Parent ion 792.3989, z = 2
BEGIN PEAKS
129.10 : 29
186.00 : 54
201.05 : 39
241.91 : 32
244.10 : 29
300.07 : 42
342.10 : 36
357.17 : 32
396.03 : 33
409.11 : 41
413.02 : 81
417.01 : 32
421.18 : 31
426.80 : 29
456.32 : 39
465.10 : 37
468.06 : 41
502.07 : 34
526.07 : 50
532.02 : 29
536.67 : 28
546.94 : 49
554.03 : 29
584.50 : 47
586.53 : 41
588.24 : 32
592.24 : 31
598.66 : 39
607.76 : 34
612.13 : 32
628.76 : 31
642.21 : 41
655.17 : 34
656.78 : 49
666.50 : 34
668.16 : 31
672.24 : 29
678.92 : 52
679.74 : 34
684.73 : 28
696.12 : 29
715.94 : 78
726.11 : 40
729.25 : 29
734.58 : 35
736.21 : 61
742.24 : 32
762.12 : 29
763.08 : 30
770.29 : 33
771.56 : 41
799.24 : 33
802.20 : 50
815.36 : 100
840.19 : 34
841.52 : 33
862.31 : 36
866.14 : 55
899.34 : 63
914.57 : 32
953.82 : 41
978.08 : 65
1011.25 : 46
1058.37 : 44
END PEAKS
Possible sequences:
1. ANNLLISESSSSFSK (confidence 99%)
Precursor error: -0.4 ppm; Matched intensity: 16%; Backbone bonds with an ion: 7 of 14; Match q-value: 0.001; Order not shown by the fragments: A1-N2, I6-E8, S12-K15
Peaks accounted for: 129.10: y1-H2O | 186.00: b2 | 300.07: b3 | 413.02: b4 | 468.06: y4 | 526.07: b5 | 642.21: y6 | 729.25: y7 | 1058.37: y10

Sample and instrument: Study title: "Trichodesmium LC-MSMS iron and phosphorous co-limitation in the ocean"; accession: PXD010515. Sample source (organism): Trichodesmium erythraeum IMS101. Recorded for this sample: strain: IMS101. Digestion protease: trypsin. MS/MS acquired on Orbitrap Fusion. Fragment m/z values are accurate only to about 0.5.